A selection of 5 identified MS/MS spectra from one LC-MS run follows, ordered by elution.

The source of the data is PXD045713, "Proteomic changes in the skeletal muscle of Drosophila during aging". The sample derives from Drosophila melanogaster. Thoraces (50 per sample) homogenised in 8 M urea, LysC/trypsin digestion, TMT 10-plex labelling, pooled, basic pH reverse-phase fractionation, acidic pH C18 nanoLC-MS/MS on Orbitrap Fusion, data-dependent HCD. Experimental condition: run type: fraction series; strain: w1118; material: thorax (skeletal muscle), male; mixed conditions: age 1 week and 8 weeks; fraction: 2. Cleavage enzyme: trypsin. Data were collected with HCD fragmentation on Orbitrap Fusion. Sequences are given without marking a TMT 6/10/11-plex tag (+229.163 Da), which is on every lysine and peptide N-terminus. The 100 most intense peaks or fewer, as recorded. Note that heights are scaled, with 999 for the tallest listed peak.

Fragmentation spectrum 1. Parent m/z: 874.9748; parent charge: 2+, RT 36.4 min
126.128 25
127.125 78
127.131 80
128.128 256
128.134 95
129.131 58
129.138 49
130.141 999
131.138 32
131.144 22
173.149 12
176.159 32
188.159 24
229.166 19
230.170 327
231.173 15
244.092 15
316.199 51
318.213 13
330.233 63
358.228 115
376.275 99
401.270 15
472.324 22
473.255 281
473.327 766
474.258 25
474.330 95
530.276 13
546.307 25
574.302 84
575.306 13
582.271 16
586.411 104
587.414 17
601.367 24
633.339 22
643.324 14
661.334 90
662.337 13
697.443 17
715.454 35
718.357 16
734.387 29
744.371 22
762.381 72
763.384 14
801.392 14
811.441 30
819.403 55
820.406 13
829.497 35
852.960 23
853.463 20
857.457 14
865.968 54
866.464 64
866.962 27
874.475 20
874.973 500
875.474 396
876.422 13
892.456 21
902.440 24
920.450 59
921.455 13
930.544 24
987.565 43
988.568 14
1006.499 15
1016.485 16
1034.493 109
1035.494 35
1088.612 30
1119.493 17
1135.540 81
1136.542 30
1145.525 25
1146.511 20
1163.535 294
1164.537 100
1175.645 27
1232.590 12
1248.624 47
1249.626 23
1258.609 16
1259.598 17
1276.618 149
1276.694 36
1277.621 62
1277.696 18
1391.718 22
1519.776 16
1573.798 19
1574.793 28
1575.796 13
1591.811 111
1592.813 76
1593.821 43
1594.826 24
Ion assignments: reporter = 126.128; reporter = 127.125; reporter = 127.131; reporter = 128.128; reporter = 128.134; reporter = 129.131; reporter = 129.138; reporter = 130.141; reporter = 131.138; reporter = 131.144; cleaved tag = 230.170; cleaved tag isotope = 231.173; internal NE = 244.092; a1 = 330.233; b1 = 358.228; y1 = 376.275; b2 = 473.255; y2 = 473.327; b2 isotope = 474.258; y2 isotope = 474.330; a3 = 546.307; b3 = 574.302; b3 isotope = 575.306; y3 = 586.411; y3 isotope = 587.414; a4 = 633.339; b4-H2O = 643.324; b4 = 661.334; b4 isotope = 662.337; y4-H2O = 697.443; y4 = 715.454; a5 = 734.387; b5-H2O = 744.371; b5 = 762.381; b5 isotope = 763.384; b6-H2O = 801.392; b6 = 819.403; b6 isotope = 820.406; y5 = 829.497; precursor-H2O 2+ = 865.968; precursor-NH3 2+ = 866.464; precursor-NH3 2+ isotope = 866.962; precursor 2+ = 874.973; precursor 2+ isotope = 875.474; a7 = 892.456; b7-H2O = 902.440; b7 = 920.450; b7 isotope = 921.455; y6 = 930.544; y7 = 987.565; y7 isotope = 988.568; a8 = 1006.499; b8-H2O = 1016.485; b8 = 1034.493; b8 isotope = 1035.494; y8 = 1088.612; a9 = 1135.540; a9 isotope = 1136.542; b9-H2O = 1145.525; b9-NH3 = 1146.511; b9 = 1163.535; b9 isotope = 1164.537; y9 = 1175.645; a10 = 1248.624; a10 isotope = 1249.626; b10-H2O = 1258.609; b10-NH3 = 1259.598; b10 = 1276.618; y10 = 1276.694; b10 isotope = 1277.621; y10 isotope = 1277.696; y11 = 1391.718
Candidate: QDTSTGTNELPK
P(correct): 99%

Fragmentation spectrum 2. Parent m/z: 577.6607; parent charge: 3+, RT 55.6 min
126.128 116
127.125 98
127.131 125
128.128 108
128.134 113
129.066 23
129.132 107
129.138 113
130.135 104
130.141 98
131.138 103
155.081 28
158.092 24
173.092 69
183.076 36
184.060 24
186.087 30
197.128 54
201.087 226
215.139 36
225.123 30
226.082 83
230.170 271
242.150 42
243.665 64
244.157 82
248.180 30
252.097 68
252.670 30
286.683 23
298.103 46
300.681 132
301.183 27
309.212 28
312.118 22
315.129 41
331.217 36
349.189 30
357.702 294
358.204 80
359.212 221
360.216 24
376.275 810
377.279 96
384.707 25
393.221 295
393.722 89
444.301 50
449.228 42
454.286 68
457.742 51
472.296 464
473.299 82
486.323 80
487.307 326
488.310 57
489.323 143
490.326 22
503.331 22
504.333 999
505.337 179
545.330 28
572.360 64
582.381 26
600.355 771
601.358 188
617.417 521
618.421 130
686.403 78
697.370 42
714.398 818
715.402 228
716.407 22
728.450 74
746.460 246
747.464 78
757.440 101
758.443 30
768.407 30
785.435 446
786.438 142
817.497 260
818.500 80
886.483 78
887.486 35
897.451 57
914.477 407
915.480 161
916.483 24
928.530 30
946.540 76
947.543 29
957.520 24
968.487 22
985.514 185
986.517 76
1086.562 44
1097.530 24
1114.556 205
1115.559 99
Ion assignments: reporter = 126.128; reporter = 127.125; reporter = 127.131; reporter = 128.128; reporter = 128.134; reporter = 129.132; reporter = 129.138; reporter = 130.135; reporter = 130.141; reporter = 131.138; internal NA-CO = 158.092; internal AE-CO = 173.092; internal AE-H2O = 183.076; internal NA = 186.087; internal AE = 201.087; cleaved tag = 230.170; internal LQ = 242.150; y2-NH3 2+ = 244.157; y2 2+ = 252.670; y3 2+ = 309.212; internal NAE = 315.129; a1 = 331.217; b1 = 359.212; b1 isotope = 360.216; y1 = 376.275; y1 isotope = 377.279; a2 = 444.301; b2-H2O = 454.286; b2 = 472.296; b2 isotope = 473.299; y2-H2O = 486.323; y2-NH3 = 487.307; y2-NH3 isotope = 488.310; y2 = 504.333; y2 isotope = 505.337; a3 = 572.360; b3 = 600.355; b3 isotope = 601.358; y3 = 617.417; y3 isotope = 618.421; a4 = 686.403; b4-NH3 = 697.370; b4 = 714.398; b4 isotope = 715.402; b4 2nd isotope = 716.407; y4-H2O = 728.450; y4 = 746.460; y4 isotope = 747.464; a5 = 757.440; a5 isotope = 758.443; b5-NH3 = 768.407; b5 = 785.435; b5 isotope = 786.438; y5 = 817.497; y5 isotope = 818.500; a6 = 886.483; a6 isotope = 887.486; b6-NH3 = 897.451; b6 = 914.477; b6 isotope = 915.480; b6 2nd isotope = 916.483; y6-H2O = 928.530; y6 = 946.540; y6 isotope = 947.543; a7 = 957.520; b7-NH3 = 968.487; b7 = 985.514; b7 isotope = 986.517; a8 = 1086.562; b8-NH3 = 1097.530; b8 = 1114.556; b8 isotope = 1115.559
Candidate: ELQNAEAELQK
P(correct): 99%

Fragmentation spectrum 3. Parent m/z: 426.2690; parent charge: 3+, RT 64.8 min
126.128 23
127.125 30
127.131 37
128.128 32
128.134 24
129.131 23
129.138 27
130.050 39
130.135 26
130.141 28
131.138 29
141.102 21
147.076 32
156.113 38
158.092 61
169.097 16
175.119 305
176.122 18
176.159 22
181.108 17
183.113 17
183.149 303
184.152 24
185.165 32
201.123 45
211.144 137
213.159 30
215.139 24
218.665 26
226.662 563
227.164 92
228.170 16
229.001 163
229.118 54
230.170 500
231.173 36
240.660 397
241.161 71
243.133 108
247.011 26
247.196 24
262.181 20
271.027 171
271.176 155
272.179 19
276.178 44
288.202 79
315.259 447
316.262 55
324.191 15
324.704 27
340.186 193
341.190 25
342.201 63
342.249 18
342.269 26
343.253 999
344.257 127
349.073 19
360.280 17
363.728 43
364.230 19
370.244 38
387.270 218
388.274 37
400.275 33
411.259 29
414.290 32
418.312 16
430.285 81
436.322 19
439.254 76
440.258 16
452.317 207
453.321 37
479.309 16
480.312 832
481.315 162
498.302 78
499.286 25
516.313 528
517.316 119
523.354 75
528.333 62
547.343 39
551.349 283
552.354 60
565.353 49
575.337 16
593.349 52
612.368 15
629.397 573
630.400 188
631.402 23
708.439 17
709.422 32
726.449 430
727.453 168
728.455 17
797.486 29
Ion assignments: reporter = 126.128; reporter = 127.125; reporter = 127.131; reporter = 128.128; reporter = 128.134; reporter = 129.131; reporter = 129.138; reporter = 130.135; reporter = 130.141; reporter = 131.138; internal AP-CO = 141.102; y1-NH3 = 158.092; internal AP = 169.097; y1 = 175.119; y1 isotope = 176.122; internal PL-CO = 183.149; internal PL-CO isotope = 184.152; internal VL-CO = 185.165; internal EV-CO = 201.123; internal PL = 211.144; internal VL = 213.159; internal LE-CO = 215.139; internal EV = 229.118; cleaved tag = 230.170; cleaved tag isotope = 231.173; b2 2+ = 240.660; b2 2+ isotope = 241.161; internal LE = 243.133; y2-NH3 = 271.176; y2-NH3 isotope = 272.179; b3 2+ = 276.178; y2 = 288.202; a1 = 315.259; a1 isotope = 316.262; internal LEV-H2O = 324.191; b4 2+ = 324.704; internal PLE = 340.186; internal PLE isotope = 341.190; internal LEV = 342.201; b1 = 343.253; b1 isotope = 344.257; y6 2+ = 363.728; y6 2+ isotope = 364.230; y3-NH3 = 370.244; y3 = 387.270; y3 isotope = 388.274; internal PLEV = 439.254; internal PLEV isotope = 440.258; a2 = 452.317; a2 isotope = 453.321; b2 = 480.312; b2 isotope = 481.315; y4-H2O = 498.302; y4-NH3 = 499.286; y4 = 516.313; y4 isotope = 517.316; a3 = 523.354; b3 = 551.349; b3 isotope = 552.354; y5-NH3 = 612.368; y5 = 629.397; y5 isotope = 630.400; y5 2nd isotope = 631.402; y6-H2O = 708.439; y6-NH3 = 709.422; y6 = 726.449; y6 isotope = 727.453; y6 2nd isotope = 728.455; y7 = 797.486
Candidate: IHAPLEVLR
P(correct): 99%

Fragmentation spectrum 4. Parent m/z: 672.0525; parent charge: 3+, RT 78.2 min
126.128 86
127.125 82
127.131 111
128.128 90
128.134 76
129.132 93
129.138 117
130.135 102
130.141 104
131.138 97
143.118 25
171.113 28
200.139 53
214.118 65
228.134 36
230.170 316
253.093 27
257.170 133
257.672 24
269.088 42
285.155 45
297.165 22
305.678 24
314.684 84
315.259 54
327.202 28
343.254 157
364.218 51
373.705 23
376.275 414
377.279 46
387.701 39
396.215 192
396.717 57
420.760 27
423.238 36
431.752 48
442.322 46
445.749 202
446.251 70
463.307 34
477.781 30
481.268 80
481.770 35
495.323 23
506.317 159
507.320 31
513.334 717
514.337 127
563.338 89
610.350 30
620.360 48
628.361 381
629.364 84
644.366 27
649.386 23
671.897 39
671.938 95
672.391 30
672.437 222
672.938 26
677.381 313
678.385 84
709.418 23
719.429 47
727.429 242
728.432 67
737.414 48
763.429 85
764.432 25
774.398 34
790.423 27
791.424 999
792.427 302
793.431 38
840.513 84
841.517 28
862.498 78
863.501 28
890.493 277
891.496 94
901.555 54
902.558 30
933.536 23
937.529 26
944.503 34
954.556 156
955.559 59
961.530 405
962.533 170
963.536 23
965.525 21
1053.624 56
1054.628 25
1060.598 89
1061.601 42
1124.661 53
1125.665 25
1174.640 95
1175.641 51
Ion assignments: reporter = 126.128; reporter = 127.125; reporter = 127.131; reporter = 128.128; reporter = 128.134; reporter = 129.132; reporter = 129.138; reporter = 130.135; reporter = 130.141; reporter = 131.138; internal VA-CO = 143.118; internal VA = 171.113; internal NL-CO = 200.139; internal NV = 214.118; internal NL = 228.134; cleaved tag = 230.170; internal DH = 253.093; y2 2+ = 257.170; y2 2+ isotope = 257.672; internal NVA = 285.155; y3-H2O 2+ = 305.678; y3 2+ = 314.684; a1 = 315.259; internal VNL = 327.202; b1 = 343.254; y4 2+ = 364.218; y1 = 376.275; y1 isotope = 377.279; y5 2+ = 420.760; y6 2+ = 477.781; y2-H2O = 495.323; b2 = 506.317; b2 isotope = 507.320; y2 = 513.334; y2 isotope = 514.337; b3 = 563.338; y3-H2O = 610.350; y3 = 628.361; y3 isotope = 629.364; a4 = 649.386; b4 = 677.381; b4 isotope = 678.385; y4-H2O = 709.418; y4 = 727.429; y4 isotope = 728.432; a5 = 763.429; a5 isotope = 764.432; b5-NH3 = 774.398; b5 = 791.424; b5 isotope = 792.427; b5 2nd isotope = 793.431; y5 = 840.513; y5 isotope = 841.517; a6 = 862.498; a6 isotope = 863.501; b6 = 890.493; b6 isotope = 891.496; a7 = 933.536; y6-NH3 = 937.529; b7-NH3 = 944.503; y6 = 954.556; y6 isotope = 955.559; b7 = 961.530; b7 isotope = 962.533; b7 2nd isotope = 963.536; y7 = 1053.624; y7 isotope = 1054.628; b8 = 1060.598; b8 isotope = 1061.601; y8 = 1124.661; y8 isotope = 1125.665; b9 = 1174.640; b9 isotope = 1175.641
Candidate: LYGNNVAVNLVDHK
P(correct): 99%

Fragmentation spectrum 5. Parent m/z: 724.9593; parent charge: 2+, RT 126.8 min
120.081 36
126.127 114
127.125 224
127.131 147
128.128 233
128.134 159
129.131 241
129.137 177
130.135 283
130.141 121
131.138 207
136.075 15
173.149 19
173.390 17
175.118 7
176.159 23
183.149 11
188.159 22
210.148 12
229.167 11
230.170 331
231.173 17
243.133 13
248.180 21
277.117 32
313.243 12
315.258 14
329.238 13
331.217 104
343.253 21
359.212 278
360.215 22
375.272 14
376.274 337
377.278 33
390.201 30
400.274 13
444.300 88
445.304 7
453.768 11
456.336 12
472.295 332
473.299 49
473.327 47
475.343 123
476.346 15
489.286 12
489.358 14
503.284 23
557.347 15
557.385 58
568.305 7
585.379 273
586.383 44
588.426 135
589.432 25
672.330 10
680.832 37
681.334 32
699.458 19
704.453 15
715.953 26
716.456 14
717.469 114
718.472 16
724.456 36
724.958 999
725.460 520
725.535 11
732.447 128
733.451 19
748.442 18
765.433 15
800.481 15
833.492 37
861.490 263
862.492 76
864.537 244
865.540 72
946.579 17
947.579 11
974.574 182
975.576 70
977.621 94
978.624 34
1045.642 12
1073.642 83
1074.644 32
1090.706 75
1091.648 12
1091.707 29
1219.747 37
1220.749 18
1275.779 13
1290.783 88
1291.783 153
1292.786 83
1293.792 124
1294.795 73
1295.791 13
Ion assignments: imm F = 120.081; reporter = 126.127; reporter = 127.125; reporter = 127.131; reporter = 128.128; reporter = 128.134; reporter = 129.131; reporter = 129.137; reporter = 130.135; reporter = 130.141; reporter = 131.138; cleaved tag = 230.170; cleaved tag isotope = 231.173; internal EL = 243.133; internal FE = 277.117; a1 = 331.217; b1 = 359.212; b1 isotope = 360.215; y1 = 376.274; y1 isotope = 377.278; internal IFE = 390.201; a2 = 444.300; a2 isotope = 445.304; b2 = 472.295; b2 isotope = 473.299; y2 = 475.343; y2 isotope = 476.346; internal LIFE = 503.284; a3 = 557.385; b3 = 585.379; b3 isotope = 586.383; y3 = 588.426; y3 isotope = 589.432; y4-H2O = 699.458; a4 = 704.453; precursor-H2O 2+ = 715.953; precursor-H2O 2+ isotope = 716.456; y4 = 717.469; y4 isotope = 718.472; precursor 2+ = 724.958; precursor 2+ isotope = 725.460; b4 = 732.447; b4 isotope = 733.451; a5 = 833.492; b5 = 861.490; b5 isotope = 862.492; y5 = 864.537; y5 isotope = 865.540; a6 = 946.579; a6 isotope = 947.579; b6 = 974.574; b6 isotope = 975.576; y6 = 977.621; y6 isotope = 978.624; a7 = 1045.642; b7 = 1073.642; b7 isotope = 1074.644; y7 = 1090.706; y7 isotope = 1091.707
Candidate: ELIFELVK
P(correct): 99%